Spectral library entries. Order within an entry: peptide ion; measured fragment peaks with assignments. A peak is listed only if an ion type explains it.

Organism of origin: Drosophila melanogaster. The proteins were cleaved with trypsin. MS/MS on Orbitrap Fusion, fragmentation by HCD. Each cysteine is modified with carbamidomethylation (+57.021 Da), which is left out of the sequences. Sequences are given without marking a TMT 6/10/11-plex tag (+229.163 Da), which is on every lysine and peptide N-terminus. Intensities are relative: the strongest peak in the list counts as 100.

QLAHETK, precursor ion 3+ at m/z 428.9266
110.0711 100 imm. H
230.1695 24 intact tag
239.1133 3 int. HE-CO
267.1081 3 int. HE
330.2327 5 a1
340.2073 5 b4²⁺
358.2278 30 b1
363.2108 2 y4-H2O²⁺
372.2151 5 y4²⁺
376.2748 20 y1
422.9229 2 p-H2O³⁺
443.3164 5 a2
471.3119 34 b2
477.3225 27 y2
514.3537 5 a3
542.3488 48 b3
588.3546 5 y3-H2O
606.3648 22 y3
651.4117 3 a4
679.4072 2 b4
743.4233 4 y4
How sure: 0.99

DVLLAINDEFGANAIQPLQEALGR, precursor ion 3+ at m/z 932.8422
120.0808 36 imm. F
175.1189 8 y1
186.0870 13 int. AN
230.0768 8 int. ND
230.1702 7 intact tag
232.1403 16 y2
314.1456 6 int. GANA
339.2027 12 int. IQP
345.1974 10 b1
345.2243 6 y3
359.1191 9 int. NDE
416.2631 10 y4
444.2654 17 b2
468.2443 6 int. PLQE
545.3033 9 y5
557.3497 49 b3
670.4338 68 b4
741.4709 100 b5
786.4455 6 y7
854.5546 39 b6
883.4987 66 y8
968.5986 10 b7
994.5319 12 y9-NH3
1011.5578 36 y9
1083.6246 11 b8
1124.6422 26 y10
1195.6738 10 y11
1212.6672 16 b9
1309.7207 10 y12
1437.7828 6 y14
1438.7827 7 y14 M+1
How sure: 0.99

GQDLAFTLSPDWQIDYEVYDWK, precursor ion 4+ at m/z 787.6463
120.0807 73 imm. F
136.0755 75 imm. Y
159.0915 57 imm. W
201.1232 12 int. LS
213.0866 32 int. PD
230.1694 26 intact tag
273.1677 8 y2-NH3²⁺
293.1129 9 int. YE
315.1446 13 int. WQ
376.2753 56 y1
399.1655 11 int. PDW
415.2497 9 b2
527.2242 25 int. PDWQ
530.2771 68 b3
562.3552 83 y2
643.3608 58 b4
677.3813 47 y3
686.4046 10 a5
714.3969 100 b5
833.4714 10 a6
840.4449 53 y4
861.4651 41 b6
939.5118 12 y5
944.5024 39 b7-H2O
962.5129 27 b7
1057.5864 9 b8-H2O
1075.5991 16 b8
1162.6274 17 b9
1346.6425 10 y8
How sure: 0.99

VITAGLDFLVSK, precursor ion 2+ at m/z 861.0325
120.0807 52 imm. F
230.1698 100 intact tag
301.2431 15 a1
329.2380 38 b1
376.2749 38 y1
442.3217 18 b2
463.3080 23 y2
543.3671 13 b3
671.4285 14 b5
899.5391 21 b7
1279.7482 10 y10
How sure: 0.99

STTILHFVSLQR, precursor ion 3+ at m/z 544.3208
110.0713 100 imm. H
120.0808 16 imm. F
175.1187 11 y1
230.1701 11 intact tag
251.1505 4 int. LH
285.1342 6 int. HF
286.1512 7 y2-NH3
418.2488 4 b2
501.2877 10 b3-H2O
503.2941 9 y4
515.2989 4 b7²⁺
519.2980 46 b3
602.3611 25 y5
604.3870 13 a4
614.3707 5 b4-H2O
632.3818 39 b4
745.4666 31 b5
749.4286 27 y6
886.4892 15 y7
999.5751 5 y8
How sure: 0.99

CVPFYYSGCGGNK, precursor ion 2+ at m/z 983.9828
230.1696 68 intact tag
245.1284 7 int. PF
362.2061 25 a1
376.2755 19 y1
390.2002 100 b1
408.1909 12 int. PFY
461.2730 29 a2
489.2682 47 b2
604.3598 8 y4
705.3945 11 a4
733.3900 14 b4
821.4135 17 y6
908.4471 21 y7
1071.5067 16 y8
1234.5679 13 y9
1478.6890 35 y11
How sure: 0.99